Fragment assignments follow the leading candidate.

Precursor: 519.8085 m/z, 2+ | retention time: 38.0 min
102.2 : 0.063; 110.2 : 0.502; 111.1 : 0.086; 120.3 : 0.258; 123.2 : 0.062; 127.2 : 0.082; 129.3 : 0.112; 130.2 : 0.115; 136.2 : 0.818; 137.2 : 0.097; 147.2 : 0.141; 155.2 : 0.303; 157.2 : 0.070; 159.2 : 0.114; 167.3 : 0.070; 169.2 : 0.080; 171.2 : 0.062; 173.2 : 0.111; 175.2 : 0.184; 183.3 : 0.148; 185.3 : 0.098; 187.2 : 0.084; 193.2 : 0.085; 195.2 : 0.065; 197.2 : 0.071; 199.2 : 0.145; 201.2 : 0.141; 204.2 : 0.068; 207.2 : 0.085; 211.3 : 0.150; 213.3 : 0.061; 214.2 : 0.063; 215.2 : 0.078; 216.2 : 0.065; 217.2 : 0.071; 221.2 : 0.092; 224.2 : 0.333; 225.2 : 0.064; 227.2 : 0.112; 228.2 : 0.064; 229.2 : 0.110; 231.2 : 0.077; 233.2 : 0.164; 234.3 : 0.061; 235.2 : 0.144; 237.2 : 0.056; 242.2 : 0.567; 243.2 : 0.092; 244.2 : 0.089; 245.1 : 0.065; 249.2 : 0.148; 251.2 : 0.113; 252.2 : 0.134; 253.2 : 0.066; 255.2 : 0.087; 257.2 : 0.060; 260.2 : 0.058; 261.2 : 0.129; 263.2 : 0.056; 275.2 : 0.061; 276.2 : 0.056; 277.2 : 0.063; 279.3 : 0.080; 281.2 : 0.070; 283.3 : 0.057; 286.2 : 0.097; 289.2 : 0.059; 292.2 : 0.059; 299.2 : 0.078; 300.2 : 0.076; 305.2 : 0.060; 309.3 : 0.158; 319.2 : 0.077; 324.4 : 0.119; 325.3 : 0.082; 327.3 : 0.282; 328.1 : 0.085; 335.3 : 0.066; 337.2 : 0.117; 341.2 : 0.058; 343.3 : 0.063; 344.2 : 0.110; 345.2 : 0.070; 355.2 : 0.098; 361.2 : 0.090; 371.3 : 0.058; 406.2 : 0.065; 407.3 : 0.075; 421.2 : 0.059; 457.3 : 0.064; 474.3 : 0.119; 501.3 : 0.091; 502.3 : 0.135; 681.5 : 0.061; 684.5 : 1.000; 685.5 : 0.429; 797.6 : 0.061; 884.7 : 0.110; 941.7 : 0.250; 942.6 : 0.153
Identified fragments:
| m/z | ion |
|---|---|
| 175.2 | y1 +R |
| 361.2 | y2 +W |
| 474.3 | y3 +I |
| 684.5 | y5 +PI |
| 797.6 | y6 +I |
| 884.7 | y7 +S |
| 941.7 | y8 +G |
| 155.2 | b2 +PG |
| 242.2 | b3 +S |
| 355.2 | b4 +I |
| 157.2 | y1-18 |
| 343.3 | y2-18 |
| 344.2 | y2-17 |
| 224.2 | b3-18 |
| 337.2 | b4-18 |
| 127.2 | a2 |
| 214.2 | a3 |
| 327.3 | a4 |
| 159.2 | imm(W) |
| 685.5 | y5 isotope |
| 942.6 | y8 isotope |
Candidate: PGSIPIIWR
Estimated confidence: confident, 99%
Molecular formula: C50H79N13O11; Calculated monoisotopic mass: 1037.6022 Da; Precursor error: +0.2 ppm; Backbone bonds with an ion: 7 of 8; Source protein: Carboxypeptidase D isoform X1 (LOC724816, A0A7M7L386); Organism: Apis mellifera; Precursor neutral mass: 1037.602 Da; Stretches of unproven order: P5-I6

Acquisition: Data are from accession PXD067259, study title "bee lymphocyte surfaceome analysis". Sample species: Apis mellifera. Recorded for this sample: material: hemocytes; extract: cell-surface tryptic shaving peptides. For digestion, trypsin was used. How were the spectra acquired? On Orbitrap Exploris 240, using HCD. Fragment m/z values are accurate only to about 0.5.